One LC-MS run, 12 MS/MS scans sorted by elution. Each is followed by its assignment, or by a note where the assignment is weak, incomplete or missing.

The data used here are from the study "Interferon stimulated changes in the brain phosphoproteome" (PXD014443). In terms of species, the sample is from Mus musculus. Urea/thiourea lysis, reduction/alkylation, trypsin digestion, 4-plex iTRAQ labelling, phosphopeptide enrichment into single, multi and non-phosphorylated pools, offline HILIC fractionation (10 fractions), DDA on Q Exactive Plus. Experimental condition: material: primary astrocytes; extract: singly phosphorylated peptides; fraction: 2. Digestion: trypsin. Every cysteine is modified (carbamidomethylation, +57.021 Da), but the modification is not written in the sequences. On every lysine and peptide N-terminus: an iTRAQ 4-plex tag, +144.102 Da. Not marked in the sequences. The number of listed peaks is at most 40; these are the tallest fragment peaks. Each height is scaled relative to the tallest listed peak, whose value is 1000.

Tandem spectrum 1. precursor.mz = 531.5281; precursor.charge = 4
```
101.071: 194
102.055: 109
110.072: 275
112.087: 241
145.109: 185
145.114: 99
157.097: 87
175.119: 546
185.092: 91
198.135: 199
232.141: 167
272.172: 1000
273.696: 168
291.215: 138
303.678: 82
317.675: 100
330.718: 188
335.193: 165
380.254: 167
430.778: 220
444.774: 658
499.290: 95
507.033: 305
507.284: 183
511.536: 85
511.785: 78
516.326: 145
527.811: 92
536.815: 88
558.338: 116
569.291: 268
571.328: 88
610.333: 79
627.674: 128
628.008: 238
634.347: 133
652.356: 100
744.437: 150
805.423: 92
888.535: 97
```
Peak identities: 101.07 imm. Q, 102.06 imm. E, 112.09 imm. R-NH3, 145.11 tag ion, 157.10 int(VG), 175.12 y1, 185.09 int(PS), 232.14 b1, 272.17 y2, 330.72 b4²⁺, 335.19 y6²⁺, 380.25 b5²⁺, 444.77 b6²⁺, 507.03 p-H3PO4⁴⁺, 507.28 p-H3PO4⁴⁺ 13C, 527.81 b8-H2O²⁺, 536.82 b8²⁺, 558.34 int(GKVE), 569.29 y11-H3PO4²⁺, 571.33 b9-H2O²⁺, 652.36 y6-NH3, 888.54 b6
Peptide call: SVGKVEPSSQS(+79.97)PGRSPR [tentative, 40%]; alternatively SVGKVEPSS(+79.97)QSPGRSPR [doubtful, 35%]; alternatively SVGKVEPS(+79.97)SQSPGRSPR [doubtful, 25%]

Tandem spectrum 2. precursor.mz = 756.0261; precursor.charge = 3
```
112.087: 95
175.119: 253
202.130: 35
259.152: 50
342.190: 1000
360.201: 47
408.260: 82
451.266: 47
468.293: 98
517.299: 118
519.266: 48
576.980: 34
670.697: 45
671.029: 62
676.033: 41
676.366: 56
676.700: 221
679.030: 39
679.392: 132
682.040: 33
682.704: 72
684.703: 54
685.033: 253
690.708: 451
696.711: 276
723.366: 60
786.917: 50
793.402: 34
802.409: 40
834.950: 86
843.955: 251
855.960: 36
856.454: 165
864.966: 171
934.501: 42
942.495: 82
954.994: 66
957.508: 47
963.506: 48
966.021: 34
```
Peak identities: 112.09 imm. R-NH3, 175.12 y1, 202.13 b1, 259.15 b2, 342.19 b3-H3PO4, 451.27 y4-NH3, 468.29 y4, 517.30 y9²⁺, 679.39 y6, 723.37 p-H3PO4³⁺, 864.97 y17-H3PO4²⁺
Peptide call: GGT(+79.97)PAGSTRGS(+79.97)PTRPNPPVR [leaning, 65%]; alternatively GGT(+79.97)PAGS(+79.97)TRGSPTRPNPPVR [doubtful, 10%]; alternatively GGT(+79.97)PAGST(+79.97)RGSPTRPNPPVR [doubtful, 5%]

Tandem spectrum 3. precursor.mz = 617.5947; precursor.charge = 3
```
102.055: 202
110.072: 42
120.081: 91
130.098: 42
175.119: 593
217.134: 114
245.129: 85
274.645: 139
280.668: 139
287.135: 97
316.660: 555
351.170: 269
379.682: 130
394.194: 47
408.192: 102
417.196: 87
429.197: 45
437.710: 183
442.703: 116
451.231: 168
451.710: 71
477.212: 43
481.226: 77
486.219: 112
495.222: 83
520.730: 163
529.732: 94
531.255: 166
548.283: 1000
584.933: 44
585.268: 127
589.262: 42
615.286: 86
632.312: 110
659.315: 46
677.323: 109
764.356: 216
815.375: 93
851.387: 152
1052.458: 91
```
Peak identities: 102.06 imm. E, 120.08 imm. F, 175.12 y1, 217.13 int(PF-CO), 245.13 int(PF), 274.65 y4²⁺, 287.14 y2-NH3, 316.66 b4²⁺, 351.17 b5-H3PO4²⁺, 379.68 b6-H3PO4²⁺, 408.19 b7-H3PO4²⁺, 417.20 y7-H2O²⁺, 451.23 y3, 451.71 b8-H3PO4²⁺, 495.22 b9-H3PO4²⁺, 531.26 y4-NH3, 548.28 y4, 584.93 p-H3PO4³⁺, 615.29 b4-NH3, 632.31 b4, 659.32 y5-H2O, 677.32 y5, 764.36 y6, 815.38 b7-H3PO4, 851.39 y7, 1052.46 y10
Peptide call: ERSDS(+79.97)GGSSSEPFER [confident, 99%]

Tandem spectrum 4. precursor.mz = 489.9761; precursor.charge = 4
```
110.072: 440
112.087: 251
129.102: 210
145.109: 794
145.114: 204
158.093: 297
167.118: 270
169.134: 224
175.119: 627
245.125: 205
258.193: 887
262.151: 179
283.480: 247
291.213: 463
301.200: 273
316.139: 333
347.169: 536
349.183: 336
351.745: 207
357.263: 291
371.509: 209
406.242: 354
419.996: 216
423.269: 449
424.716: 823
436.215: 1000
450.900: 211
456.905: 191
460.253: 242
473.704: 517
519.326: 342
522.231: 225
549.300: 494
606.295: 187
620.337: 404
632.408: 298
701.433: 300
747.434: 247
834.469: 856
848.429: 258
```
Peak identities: 110.07 imm. H, 112.09 imm. R-NH3, 145.11 tag ion, 158.09 y1-NH3, 175.12 y1, 245.13 y2-NH3, 262.15 y2, 349.18 y3, 436.22 y4, 473.70 b7-H3PO4²⁺, 522.23 b8-H3PO4²⁺, 549.30 y5, 620.34 y6
Peptide call: NHS(+79.97)GSRT(+79.97)PPVALSSSR [tentative, 50%]; alternatively NHSGS(+79.97)RT(+79.97)PPVALSSSR [doubtful, 30%]; alternatively NHS(+79.97)GS(+79.97)RTPPVALSSSR [doubtful, 15%]

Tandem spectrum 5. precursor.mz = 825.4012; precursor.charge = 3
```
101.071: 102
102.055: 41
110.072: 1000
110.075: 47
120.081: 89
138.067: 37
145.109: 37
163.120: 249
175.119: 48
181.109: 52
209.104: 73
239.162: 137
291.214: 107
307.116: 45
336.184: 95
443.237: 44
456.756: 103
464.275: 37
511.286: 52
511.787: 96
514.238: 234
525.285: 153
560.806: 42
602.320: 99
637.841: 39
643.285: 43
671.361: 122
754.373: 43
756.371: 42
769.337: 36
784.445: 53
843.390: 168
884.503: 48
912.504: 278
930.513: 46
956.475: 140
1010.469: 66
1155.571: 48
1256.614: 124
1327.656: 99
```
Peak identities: 101.07 imm. Q, 102.06 imm. E, 110.07 imm. H, 145.11 tag ion, 181.11 int(HA-CO), 209.10 int(HA), 336.18 b5-H3PO4²⁺, 456.76 b7-H3PO4²⁺, 514.24 y4, 525.29 b8-H3PO4²⁺, 560.81 b9-H3PO4²⁺, 643.29 y5, 671.36 b5-H3PO4, 756.37 y6, 769.34 b5, 784.45 b6-H3PO4, 843.39 y7, 912.50 b7-H3PO4, 956.48 y8, 1010.47 b7, 1155.57 y10, 1256.61 y11, 1327.66 y12
Peptide call: RVS(+79.97)SDLQHATAQLSLEHRDS [tentative, 50%]; alternatively RVSS(+79.97)DLQHATAQLSLEHRDS [tentative, 45%]

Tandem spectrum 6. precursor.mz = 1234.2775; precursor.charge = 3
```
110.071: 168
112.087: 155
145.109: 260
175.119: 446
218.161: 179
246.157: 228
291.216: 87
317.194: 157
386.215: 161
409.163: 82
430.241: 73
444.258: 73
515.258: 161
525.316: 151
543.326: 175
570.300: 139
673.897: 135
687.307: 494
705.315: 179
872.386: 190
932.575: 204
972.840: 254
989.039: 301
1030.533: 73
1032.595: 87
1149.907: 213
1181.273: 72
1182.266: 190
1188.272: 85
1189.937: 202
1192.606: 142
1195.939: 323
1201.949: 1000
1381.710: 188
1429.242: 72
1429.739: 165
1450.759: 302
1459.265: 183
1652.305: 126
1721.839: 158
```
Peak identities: 112.09 imm. R-NH3, 145.11 tag ion, 175.12 y1, 218.16 a1, 246.16 b1, 317.19 b2, 386.22 b3-H3PO4, 515.26 b4-H3PO4, 525.32 y10²⁺, 543.33 y5, 673.90 y13²⁺, 687.31 b6-H3PO4, 872.39 b9-H3PO4, 1032.60 y10-NH3
Peptide call: TAS(+79.97)EGDGGAAGGAGTAGGRPMSVAGSPLSPGPVRAPLSR [fairly confident, 85%]

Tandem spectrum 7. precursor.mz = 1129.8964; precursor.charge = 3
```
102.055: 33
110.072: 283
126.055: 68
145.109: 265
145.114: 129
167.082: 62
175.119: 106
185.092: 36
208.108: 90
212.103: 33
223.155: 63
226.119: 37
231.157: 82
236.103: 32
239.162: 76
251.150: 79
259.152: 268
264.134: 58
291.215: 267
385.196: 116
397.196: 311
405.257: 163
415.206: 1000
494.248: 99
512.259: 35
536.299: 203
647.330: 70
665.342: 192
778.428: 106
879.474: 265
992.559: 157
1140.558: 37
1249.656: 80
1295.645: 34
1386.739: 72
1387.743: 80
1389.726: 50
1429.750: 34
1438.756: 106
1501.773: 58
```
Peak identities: 102.06 imm. E, 110.07 imm. H, 145.11 tag ion, 167.08 int(PS-H2O), 185.09 int(PS), 212.10 int(PN), 223.16 int(IH-CO), 231.16 a1, 251.15 int(IH), 259.15 b1, 291.22 y1, 405.26 y2, 415.21 b3-H3PO4, 512.26 b4-H3PO4, 536.30 y3, 647.33 y4-H2O, 665.34 y4, 778.43 y5, 879.47 y6, 992.56 y7, 1389.73 y23²⁺, 1429.75 y24-NH3²⁺, 1501.77 y12
Peptide call: NSS(+79.97)PPPSPNKNNNAVDSGIHLTIEMNK [leaning, 80%]; alternatively NS(+79.97)SPPPSPNKNNNAVDSGIHLTIEMNK [doubtful, 5%]

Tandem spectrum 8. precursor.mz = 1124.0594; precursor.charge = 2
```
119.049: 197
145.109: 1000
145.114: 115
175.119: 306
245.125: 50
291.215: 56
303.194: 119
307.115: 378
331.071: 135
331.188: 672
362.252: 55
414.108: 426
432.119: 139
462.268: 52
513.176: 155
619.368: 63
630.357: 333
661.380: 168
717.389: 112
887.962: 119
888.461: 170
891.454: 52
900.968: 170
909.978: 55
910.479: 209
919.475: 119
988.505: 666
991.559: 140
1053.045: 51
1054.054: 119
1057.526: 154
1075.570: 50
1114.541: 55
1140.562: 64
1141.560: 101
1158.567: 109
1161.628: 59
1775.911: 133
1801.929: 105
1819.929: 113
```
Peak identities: 145.11 tag ion, 175.12 y1, 245.13 y2-NH3, 303.19 a1, 331.19 b1, 462.27 y4, 630.36 y6, 661.38 int(PFSGK), 717.39 y7, 887.96 b15-H3PO4²⁺, 888.46 b15-H3PO4²⁺ 13C, 891.45 y9, 909.98 y17-H3PO4²⁺, 988.51 y10, 991.56 b6, 1057.53 y11-H3PO4, 1158.57 y12-H3PO4, 1161.63 b8-H3PO4
Peptide call: WPFSGKTS(+79.97)PSSSPASLSR [confident, 98%]

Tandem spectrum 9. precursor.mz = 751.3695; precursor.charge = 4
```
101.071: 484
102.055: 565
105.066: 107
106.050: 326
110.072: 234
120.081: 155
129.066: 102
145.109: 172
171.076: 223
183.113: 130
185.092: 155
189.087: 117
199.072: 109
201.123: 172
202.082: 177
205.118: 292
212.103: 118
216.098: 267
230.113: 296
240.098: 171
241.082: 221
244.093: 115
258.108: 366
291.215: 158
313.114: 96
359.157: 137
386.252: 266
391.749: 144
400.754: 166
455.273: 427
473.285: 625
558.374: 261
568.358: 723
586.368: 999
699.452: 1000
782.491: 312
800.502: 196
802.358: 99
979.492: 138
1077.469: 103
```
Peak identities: 101.07 imm. Q, 102.06 imm. E, 106.05 y1, 145.11 tag ion, 171.08 int(ST-H2O), 183.11 int(SL-H2O), 185.09 int(SP), 189.09 int(ST), 201.12 int(SL), 202.08 int(NS), 205.12 y2, 212.10 int(TQ-H2O), 216.10 int(QS), 230.11 int(TQ), 240.10 int(QE-H2O), 244.09 int(EN), 258.11 int(QE), 359.16 int(TQE), 386.25 b2, 455.27 b3-H2O, 473.29 b3, 558.37 a4, 568.36 b4-H2O, 586.37 b4, 699.45 b5, 782.49 b6-H2O, 800.50 b6
Peptide call: LQSLLTS(+79.97)QENSSTTSPARNSLTQEVS [doubtful, 20%]; alternatively LQSLLTSQENSSTTS(+79.97)PARNSLTQEVS [doubtful, 20%]; alternatively LQSLLTSQENSSTTSPARNS(+79.97)LTQEVS [doubtful, 15%]; alternatively LQSLLTSQENSSTTSPARNSLT(+79.97)QEVS [doubtful, 10%]

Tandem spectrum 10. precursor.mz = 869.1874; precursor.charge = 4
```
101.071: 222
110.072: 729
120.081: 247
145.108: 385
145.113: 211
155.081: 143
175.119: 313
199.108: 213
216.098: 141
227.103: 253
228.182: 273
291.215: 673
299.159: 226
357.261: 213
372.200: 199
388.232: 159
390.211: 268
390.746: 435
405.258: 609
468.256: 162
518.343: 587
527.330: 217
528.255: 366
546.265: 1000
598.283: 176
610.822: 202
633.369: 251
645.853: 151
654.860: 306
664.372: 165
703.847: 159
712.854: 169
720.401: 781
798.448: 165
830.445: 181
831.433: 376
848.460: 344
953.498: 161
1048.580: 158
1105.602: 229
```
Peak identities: 101.07 imm. Q, 145.11 tag ion, 155.08 int(PG), 216.10 int(SQ), 291.22 y1, 372.20 b3-H2O, 388.23 y2-NH3, 390.21 b3, 405.26 y2, 518.34 y3, 546.27 b5-H3PO4, 598.28 int(PGSQLD), 633.37 y4, 703.85 b12-H2O²⁺, 712.85 b12²⁺, 720.40 y5, 830.45 y6-H2O, 831.43 y6-NH3, 848.46 y6, 1048.58 y8, 1105.60 y9
Peptide call: TGSSS(+79.97)PPGGLSKPGSQLDSM(+15.99)LGSLQSDLNK [tentative, 60%]; alternatively TGSS(+79.97)SPPGGLSKPGSQLDSM(+15.99)LGSLQSDLNK [doubtful, 25%]

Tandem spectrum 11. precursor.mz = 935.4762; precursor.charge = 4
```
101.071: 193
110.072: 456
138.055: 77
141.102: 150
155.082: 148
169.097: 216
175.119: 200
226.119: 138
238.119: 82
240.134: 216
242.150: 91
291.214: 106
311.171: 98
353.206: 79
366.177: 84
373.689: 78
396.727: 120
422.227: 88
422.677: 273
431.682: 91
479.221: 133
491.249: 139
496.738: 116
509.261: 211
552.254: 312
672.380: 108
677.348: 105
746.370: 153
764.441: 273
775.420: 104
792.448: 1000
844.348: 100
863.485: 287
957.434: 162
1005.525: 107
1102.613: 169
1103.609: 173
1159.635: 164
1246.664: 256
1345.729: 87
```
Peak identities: 101.07 imm. Q, 110.07 imm. H, 141.10 int(PA-CO), 155.08 int(PG), 169.10 int(PA), 175.12 y1, 226.12 int(GPA), 240.13 int(PAA), 242.15 int(LQ), 311.17 int(PAAA), 353.21 b2, 396.73 y7²⁺, 422.23 b3-H2O, 422.68 b7-H2O²⁺, 431.68 b7²⁺, 479.22 b8-H2O²⁺, 509.26 b4-H3PO4, 552.25 b9²⁺, 677.35 b6-H3PO4, 775.42 y7-NH3, 792.45 y7, 844.35 b7-H2O, 863.49 y8, 957.43 b8-H2O, 1005.53 b9-H3PO4, 1102.61 y11, 1103.61 y11 13C, 1159.64 y12, 1246.66 y13, 1345.73 y14
Peptide call: AHSS(+79.97)PASLQLGAVS(+79.97)PGTLTASGVVSGPAAAPAAQHLR [doubtful, 25%]; alternatively AHS(+79.97)SPASLQLGAVS(+79.97)PGTLTASGVVSGPAAAPAAQHLR [doubtful, 20%]; alternatively AHSS(+79.97)PASLQLGAVSPGTLTAS(+79.97)GVVSGPAAAPAAQHLR [doubtful, 10%]; alternatively AHSS(+79.97)PAS(+79.97)LQLGAVSPGTLTASGVVSGPAAAPAAQHLR [doubtful, 5%]

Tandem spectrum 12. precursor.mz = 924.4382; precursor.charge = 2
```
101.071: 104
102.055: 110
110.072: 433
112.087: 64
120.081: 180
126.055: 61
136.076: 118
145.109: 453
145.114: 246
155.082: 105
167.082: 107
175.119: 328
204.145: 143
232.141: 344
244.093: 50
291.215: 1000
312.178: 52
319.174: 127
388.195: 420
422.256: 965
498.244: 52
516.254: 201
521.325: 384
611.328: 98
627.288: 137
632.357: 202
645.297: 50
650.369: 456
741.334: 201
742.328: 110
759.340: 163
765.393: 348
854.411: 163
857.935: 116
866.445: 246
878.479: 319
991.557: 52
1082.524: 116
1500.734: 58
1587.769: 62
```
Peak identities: 101.07 imm. Q, 102.06 imm. E, 145.11 tag ion, 204.15 a1, 232.14 b1, 244.09 int(EN), 291.22 y1, 319.17 b2, 388.20 b3-H3PO4, 422.26 y2, 516.25 b4-H3PO4, 521.33 y3, 632.36 y4-H2O, 645.30 b5-H3PO4, 650.37 y4, 759.34 b6-H3PO4, 765.39 y5, 878.48 y6, 991.56 y7
Peptide call: SSS(+79.97)QENLLDEVMK [confident, 98%]